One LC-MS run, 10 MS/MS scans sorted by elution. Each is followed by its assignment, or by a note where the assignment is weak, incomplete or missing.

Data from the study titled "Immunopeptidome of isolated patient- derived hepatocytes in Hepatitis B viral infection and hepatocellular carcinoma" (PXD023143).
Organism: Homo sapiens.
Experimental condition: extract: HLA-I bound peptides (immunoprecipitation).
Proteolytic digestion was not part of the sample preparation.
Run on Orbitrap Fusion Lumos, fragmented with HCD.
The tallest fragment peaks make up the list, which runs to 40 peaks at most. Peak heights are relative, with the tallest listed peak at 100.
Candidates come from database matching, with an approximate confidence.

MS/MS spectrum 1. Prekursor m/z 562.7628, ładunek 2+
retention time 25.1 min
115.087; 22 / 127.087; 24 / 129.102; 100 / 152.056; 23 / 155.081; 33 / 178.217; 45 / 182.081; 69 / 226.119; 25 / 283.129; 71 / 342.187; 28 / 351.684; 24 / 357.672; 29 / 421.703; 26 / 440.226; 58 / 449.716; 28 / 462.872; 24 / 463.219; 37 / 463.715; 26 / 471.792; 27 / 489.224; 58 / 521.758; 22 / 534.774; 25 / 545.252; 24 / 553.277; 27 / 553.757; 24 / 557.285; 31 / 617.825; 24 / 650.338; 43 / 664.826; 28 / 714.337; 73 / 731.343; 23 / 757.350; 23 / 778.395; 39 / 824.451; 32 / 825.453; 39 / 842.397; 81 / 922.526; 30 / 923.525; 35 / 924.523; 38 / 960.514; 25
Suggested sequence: GQRM[Oxidation]PQQTY
Estimated probability: 90%
Fragment annotation: [(182.08, "y1 +Y"), (283.13, "y2 +T"), (342.19, "b3 +GQR"), (489.22, "b4 +M[Oxidation]"), (714.34, "b6 +PQ"), (357.67, "b6^2+"), (842.40, "b7 +Q"), (421.70, "b7^2+"), (650.34, "b6-64"), (778.40, "b7-64"), (463.22, "b8-18^2+"), (463.72, "b8-17^2+"), (553.76, "p-18^2+")]

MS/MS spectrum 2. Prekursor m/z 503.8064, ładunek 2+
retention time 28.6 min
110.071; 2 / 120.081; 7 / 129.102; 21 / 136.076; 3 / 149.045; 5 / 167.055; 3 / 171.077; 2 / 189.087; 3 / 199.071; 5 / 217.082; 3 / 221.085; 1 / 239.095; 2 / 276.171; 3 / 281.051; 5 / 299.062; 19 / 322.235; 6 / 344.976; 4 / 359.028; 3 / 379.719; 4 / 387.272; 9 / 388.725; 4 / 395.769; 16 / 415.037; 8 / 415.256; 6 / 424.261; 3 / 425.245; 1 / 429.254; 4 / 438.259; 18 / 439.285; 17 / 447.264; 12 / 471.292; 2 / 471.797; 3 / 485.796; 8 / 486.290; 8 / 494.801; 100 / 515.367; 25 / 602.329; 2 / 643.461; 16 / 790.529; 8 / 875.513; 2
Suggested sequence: ESFKKRVI
Estimated probability: 98%
Fragment annotation: [(387.27, "y3 +RVI"), (515.37, "y4 +K"), (643.46, "y5 +K"), (322.24, "y5^2+"), (790.53, "y6 +F"), (395.77, "y6^2+"), (439.29, "y7^2+ +S"), (217.08, "b2 +ES"), (388.73, "b6^2+"), (875.51, "b7 +V"), (438.26, "b7^2+"), (199.07, "b2-18"), (602.33, "b5-18"), (379.72, "b6-18^2+"), (429.25, "b7-18^2+"), (189.09, "a2"), (494.80, "p-18^2+"), (276.17, "int(FK)"), (120.08, "imm F")]

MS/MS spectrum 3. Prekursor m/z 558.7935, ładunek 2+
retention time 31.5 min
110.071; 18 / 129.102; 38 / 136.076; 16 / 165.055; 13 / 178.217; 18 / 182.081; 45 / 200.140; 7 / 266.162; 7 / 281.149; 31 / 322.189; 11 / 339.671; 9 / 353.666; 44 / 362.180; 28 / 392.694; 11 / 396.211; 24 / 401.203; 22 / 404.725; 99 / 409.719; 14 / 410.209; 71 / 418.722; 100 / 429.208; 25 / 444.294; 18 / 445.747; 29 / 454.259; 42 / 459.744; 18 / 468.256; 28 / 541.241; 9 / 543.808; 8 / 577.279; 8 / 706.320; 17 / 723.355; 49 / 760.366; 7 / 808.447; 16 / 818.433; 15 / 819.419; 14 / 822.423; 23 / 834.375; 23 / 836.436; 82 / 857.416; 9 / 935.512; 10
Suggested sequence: HKQASGNIVY
Estimated probability: 65%
Other candidates: HKAQSGNIVY 10%
Fragment annotation for the first candidate: [(182.08, "y1 +Y"), (281.15, "y2 +V"), (266.16, "b2 +HK"), (723.36, "b7"), (362.18, "b7^2+"), (836.44, "b8 +I"), (418.72, "b8^2+"), (935.51, "b9 +V"), (468.26, "b9^2+"), (706.32, "b7-17"), (353.67, "b7-17^2+"), (818.43, "b8-18"), (409.72, "b8-18^2+"), (410.21, "b8-17^2+"), (459.74, "b9-17^2+"), (808.45, "a8"), (110.07, "imm H"), (136.08, "imm Y")]

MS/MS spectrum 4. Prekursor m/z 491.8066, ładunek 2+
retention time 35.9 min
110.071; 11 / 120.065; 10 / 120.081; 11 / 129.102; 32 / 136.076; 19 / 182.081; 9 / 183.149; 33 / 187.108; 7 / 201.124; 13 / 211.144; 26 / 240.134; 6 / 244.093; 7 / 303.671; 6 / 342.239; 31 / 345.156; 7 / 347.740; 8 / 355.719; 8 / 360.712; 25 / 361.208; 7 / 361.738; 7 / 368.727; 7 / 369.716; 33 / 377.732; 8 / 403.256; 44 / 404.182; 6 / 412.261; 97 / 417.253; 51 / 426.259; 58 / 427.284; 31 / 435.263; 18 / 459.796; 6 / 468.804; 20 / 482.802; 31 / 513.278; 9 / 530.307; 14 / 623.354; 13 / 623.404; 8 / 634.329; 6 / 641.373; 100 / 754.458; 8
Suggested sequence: EVRQKPIL
Estimated probability: 85%
Fragment annotation: [(342.24, "y3 +PIL"), (427.28, "y7^2+"), (513.28, "b4"), (641.37, "b5 +K"), (369.72, "b6^2+ +P"), (426.26, "b7^2+ +I"), (360.71, "b6-18^2+"), (417.25, "b7-18^2+"), (201.12, "a2"), (482.80, "p-18^2+"), (183.15, "int(PI-28)"), (211.14, "int(PI)")]

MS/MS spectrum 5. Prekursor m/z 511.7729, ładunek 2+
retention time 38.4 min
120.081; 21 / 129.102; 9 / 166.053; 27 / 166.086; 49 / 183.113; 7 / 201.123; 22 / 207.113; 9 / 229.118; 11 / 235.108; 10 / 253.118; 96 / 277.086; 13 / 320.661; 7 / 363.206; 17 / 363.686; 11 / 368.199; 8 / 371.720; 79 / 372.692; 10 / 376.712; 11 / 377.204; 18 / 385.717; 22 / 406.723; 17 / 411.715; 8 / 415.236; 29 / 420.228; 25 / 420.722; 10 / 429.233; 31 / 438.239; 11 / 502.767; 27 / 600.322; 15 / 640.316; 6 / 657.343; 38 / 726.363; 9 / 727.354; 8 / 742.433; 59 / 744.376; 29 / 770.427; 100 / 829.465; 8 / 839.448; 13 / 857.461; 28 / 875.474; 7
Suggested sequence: RKNNSGLSF
Estimated probability: 90%
Fragment annotation: [(166.09, "y1 +F"), (253.12, "y2 +S"), (600.32, "b5"), (657.34, "b6 +G"), (770.43, "b7 +L"), (385.72, "b7^2+"), (857.46, "b8 +S"), (429.23, "b8^2+"), (235.11, "y2-18"), (640.32, "b6-17"), (320.66, "b6-17^2+"), (376.71, "b7-18^2+"), (377.20, "b7-17^2+"), (839.45, "b8-18"), (420.23, "b8-18^2+"), (420.72, "b8-17^2+"), (742.43, "a7"), (829.47, "a8"), (502.77, "p-18^2+"), (183.11, "int(LS-18)"), (201.12, "int(LS)"), (120.08, "imm F")]

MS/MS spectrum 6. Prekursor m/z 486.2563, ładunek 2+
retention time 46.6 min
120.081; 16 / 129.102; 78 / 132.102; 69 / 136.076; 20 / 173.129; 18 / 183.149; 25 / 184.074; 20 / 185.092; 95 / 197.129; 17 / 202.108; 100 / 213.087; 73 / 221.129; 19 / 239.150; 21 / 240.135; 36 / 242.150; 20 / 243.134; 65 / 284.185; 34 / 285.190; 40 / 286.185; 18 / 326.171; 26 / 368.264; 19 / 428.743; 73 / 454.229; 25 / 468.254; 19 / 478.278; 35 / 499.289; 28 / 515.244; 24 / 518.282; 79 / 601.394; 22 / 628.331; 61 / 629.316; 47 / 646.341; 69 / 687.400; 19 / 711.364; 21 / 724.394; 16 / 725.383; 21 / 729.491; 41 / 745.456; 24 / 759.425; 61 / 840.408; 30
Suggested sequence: DPLQKEEL
Estimated probability: 95%
Fragment annotation: [(132.10, "y1 +L"), (518.28, "y4 +KEE"), (646.34, "y5 +Q"), (759.43, "y6 +L"), (428.74, "y7^2+ +P"), (213.09, "b2 +DP"), (326.17, "b3 +L"), (454.23, "b4 +Q"), (711.36, "b6 +KE"), (840.41, "b7 +E"), (243.13, "y2-18"), (628.33, "y5-18"), (629.32, "y5-17"), (185.09, "a2"), (242.15, "int(LQ)"), (499.29, "int(LQKE)"), (515.24, "int(QKEE)"), (725.38, "int(PLQKEE)")]

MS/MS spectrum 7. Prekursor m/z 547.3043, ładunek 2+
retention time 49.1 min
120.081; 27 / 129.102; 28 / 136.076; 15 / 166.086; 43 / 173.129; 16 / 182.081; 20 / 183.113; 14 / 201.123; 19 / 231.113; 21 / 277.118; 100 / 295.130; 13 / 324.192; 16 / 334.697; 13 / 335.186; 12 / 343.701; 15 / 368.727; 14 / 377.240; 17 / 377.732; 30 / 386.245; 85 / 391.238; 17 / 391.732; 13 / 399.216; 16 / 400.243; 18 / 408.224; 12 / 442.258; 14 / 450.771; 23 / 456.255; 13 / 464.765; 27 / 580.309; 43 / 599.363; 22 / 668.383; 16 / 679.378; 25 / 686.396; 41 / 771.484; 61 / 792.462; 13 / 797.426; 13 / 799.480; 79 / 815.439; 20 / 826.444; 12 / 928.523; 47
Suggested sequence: RKSLNSIEF
Estimated probability: 75%
Fragment annotation: [(166.09, "y1 +F"), (295.13, "y2 +E"), (599.36, "b5"), (686.40, "b6 +S"), (343.70, "b6^2+"), (799.48, "b7 +I"), (400.24, "b7^2+"), (928.52, "b8 +E"), (464.77, "b8^2+"), (277.12, "y2-18"), (668.38, "b6-18"), (334.70, "b6-18^2+"), (335.19, "b6-17^2+"), (391.24, "b7-18^2+"), (391.73, "b7-17^2+"), (456.26, "b8-17^2+"), (771.48, "a7"), (173.13, "int(SL-28)"), (183.11, "int(SL-18)"), (201.12, "int(SL)"), (120.08, "imm F")]

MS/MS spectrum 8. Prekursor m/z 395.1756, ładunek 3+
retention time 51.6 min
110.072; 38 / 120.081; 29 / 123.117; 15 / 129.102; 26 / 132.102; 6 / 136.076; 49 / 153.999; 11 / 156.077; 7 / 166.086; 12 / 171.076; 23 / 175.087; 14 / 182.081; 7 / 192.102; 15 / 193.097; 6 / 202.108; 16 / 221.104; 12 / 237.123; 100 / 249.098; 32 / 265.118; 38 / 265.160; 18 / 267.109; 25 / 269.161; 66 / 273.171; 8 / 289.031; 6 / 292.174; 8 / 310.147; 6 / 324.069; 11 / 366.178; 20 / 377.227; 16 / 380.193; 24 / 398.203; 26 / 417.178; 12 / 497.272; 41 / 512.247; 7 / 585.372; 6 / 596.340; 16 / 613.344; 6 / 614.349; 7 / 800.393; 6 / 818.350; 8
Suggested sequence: no reliable match

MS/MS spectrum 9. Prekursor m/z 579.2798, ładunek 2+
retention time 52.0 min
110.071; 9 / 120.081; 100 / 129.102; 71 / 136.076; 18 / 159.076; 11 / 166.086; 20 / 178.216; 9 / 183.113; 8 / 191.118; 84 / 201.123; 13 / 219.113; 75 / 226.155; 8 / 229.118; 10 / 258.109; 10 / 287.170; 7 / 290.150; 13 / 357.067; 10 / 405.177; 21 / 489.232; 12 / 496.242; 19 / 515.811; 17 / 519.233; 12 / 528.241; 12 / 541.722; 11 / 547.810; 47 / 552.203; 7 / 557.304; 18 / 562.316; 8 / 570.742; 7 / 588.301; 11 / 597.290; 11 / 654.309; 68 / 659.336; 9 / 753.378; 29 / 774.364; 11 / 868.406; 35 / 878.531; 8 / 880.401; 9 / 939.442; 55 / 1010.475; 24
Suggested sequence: FAADVGTKSDF
Estimated probability: 99%
Fragment annotation: [(166.09, "y1 +F"), (496.24, "y4 +KSD"), (597.29, "y5 +T"), (654.31, "y6 +G"), (753.38, "y7 +V"), (868.41, "y8 +D"), (939.44, "y9 +A"), (1010.48, "y10 +A"), (219.11, "b2 +FA"), (290.15, "b3 +A"), (405.18, "b4 +D"), (191.12, "a2"), (159.08, "int(GT)"), (258.11, "int(AAD)"), (287.17, "int(GTK)"), (120.08, "imm F")]

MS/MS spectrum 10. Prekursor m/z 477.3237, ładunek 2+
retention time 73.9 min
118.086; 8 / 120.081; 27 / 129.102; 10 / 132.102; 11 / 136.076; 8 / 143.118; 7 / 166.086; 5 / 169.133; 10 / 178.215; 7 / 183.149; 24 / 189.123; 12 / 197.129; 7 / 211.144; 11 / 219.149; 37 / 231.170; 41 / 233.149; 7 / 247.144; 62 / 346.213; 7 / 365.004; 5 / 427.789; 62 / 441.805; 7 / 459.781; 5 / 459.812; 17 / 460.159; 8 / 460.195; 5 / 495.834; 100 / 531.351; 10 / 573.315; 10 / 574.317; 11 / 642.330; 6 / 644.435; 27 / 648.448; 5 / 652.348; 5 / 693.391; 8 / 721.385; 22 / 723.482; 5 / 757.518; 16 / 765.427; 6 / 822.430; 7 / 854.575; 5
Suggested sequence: VPIIKTIGL
Estimated probability: 98%
Fragment annotation: [(132.10, "y1 +L"), (189.12, "y2 +G"), (531.35, "y5 +KTI"), (644.44, "y6 +I"), (757.52, "y7 +I"), (854.58, "y8 +P"), (427.79, "y8^2+"), (197.13, "b2 +VP"), (169.13, "a2")]